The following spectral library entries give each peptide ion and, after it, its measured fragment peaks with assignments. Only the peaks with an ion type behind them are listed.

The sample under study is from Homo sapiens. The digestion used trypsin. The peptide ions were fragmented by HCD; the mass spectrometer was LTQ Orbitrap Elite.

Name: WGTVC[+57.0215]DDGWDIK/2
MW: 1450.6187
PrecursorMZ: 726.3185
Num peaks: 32
129.102 16 y1-18
130.085 14 y1-17
133.043 10 immonium C(cam)
147.112 26 y1
159.091 100 immonium W
173.128 18 int(TV-28)
201.123 8 int(TV)
242.186 3 y2-18
244.108 25 b2
260.197 28 y2
276.064 4 int(C[+57.0215]D)
327.144 18 b3-18
345.155 32 b3
359.135 9 int(DGW)
375.222 16 y3
391.089 5 int(C[+57.0215]DD)
426.211 4 b4-18
448.112 4 int(C[+57.0215]DDG)
474.158 6 int(DDGW)
504.704 4 y8(2+)
561.301 6 y4
618.324 28 y5
733.355 18 y6
834.313 4 b7
848.387 26 y7
873.326 3 b8-18
991.381 6 y8-17
1008.408 68 y8
1107.476 28 y9
1208.528 12 y10
1247.527 6 y11-18
1265.544 34 y11
Posterior probability: 0.99

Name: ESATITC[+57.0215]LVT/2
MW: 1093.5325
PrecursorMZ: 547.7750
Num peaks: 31
120.065 100 y1
133.043 39 immonium C(cam)
185.164 11 int(LV-28)
187.143 10 int(TI-28)
189.086 12 a2
199.071 13 b2-18
201.122 13 y2-18
213.160 9 int(LV)
215.139 13 int(TI)
217.081 7 b2
219.134 39 y2
246.126 12 int(C[+57.0215]L-28)
262.085 35 int(TC[+57.0215])
270.108 12 b3-18
274.120 17 int(C[+57.0215]L)
314.205 8 y3-18
357.156 13 int(ITC[+57.0215]-18)
371.156 52 b4-18
373.192 7 int(C[+57.0215]LV)
375.169 48 int(ITC[+57.0215])
389.164 13 b4
484.239 53 b5-18
488.253 6 int(ITC[+57.0215]L)
502.249 21 b5
575.280 12 y5-18
585.285 38 b6-18
603.297 10 b6
735.334 7 a7
745.317 38 b7-18
763.327 14 b7
858.394 11 b8-18
Posterior probability: 0.99

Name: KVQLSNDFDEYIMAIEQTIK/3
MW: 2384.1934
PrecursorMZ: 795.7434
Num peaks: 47
120.081 34 immonium F
129.102 20 y1-18
130.086 5 y1-17
136.076 100 immonium Y
147.113 11 y1
157.133 3 int(AI-28)
175.089 4 int(MA-28)
185.128 3 int(AI)
201.123 3 int(LS)
203.084 4 int(MA)
217.138 9 int(IM-28)
230.078 4 int(ND)
242.149 3 int(QL)
245.076 7 int(DE)
245.131 4 int(IM)
249.160 6 int(YI-28)
260.197 4 y2
263.102 4 int(DF)
277.154 3 int(YI)
316.168 5 int(IMA)
356.227 5 b3
361.244 10 y3
371.193 4 int(IEQ)
469.317 8 b4
471.292 5 y4-18
472.270 5 y4-17
489.304 13 y4
524.259 5 b9(2+)
588.778 7 b10(2+)
600.331 4 y5-18
618.346 26 y5
670.307 3 b11(2+)
731.430 34 y6
785.420 18 b7
802.468 53 y7
916.478 4 y8-17
932.483 10 b8
933.505 66 y8
1046.588 17 y9
1158.547 5 b10-18
1176.551 51 b10
1209.651 5 y10
1311.617 4 a11
1322.605 5 b11-17
1339.618 35 b11
1452.702 5 b12
1453.716 6 y12
Posterior probability: 0.90